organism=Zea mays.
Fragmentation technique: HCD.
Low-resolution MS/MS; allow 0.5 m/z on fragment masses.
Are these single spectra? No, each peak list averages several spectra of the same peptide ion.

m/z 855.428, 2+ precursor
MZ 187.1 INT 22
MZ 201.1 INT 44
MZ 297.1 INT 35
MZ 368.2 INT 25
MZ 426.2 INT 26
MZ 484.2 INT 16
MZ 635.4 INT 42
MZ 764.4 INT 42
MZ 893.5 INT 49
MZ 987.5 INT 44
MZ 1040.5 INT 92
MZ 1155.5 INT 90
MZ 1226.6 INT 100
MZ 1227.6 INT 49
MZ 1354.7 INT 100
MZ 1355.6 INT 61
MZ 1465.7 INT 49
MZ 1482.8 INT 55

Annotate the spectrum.
ion	m/z
y5	635.4
y6	764.4
y7	893.5
y8	1040.5
y9	1155.5
y10	1226.6
y12	1354.7
y13	1482.8
b5	484.2
y13-NH3	1465.7
y10 iso1	1227.6
y12 iso1	1355.6

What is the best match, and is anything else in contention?
VQQGAADFEETLFVR
Reliability: high, 99%

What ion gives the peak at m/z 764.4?
Peak m/z 764.4 -> y6: the last 6 residues (ETLFVR), charge 1+.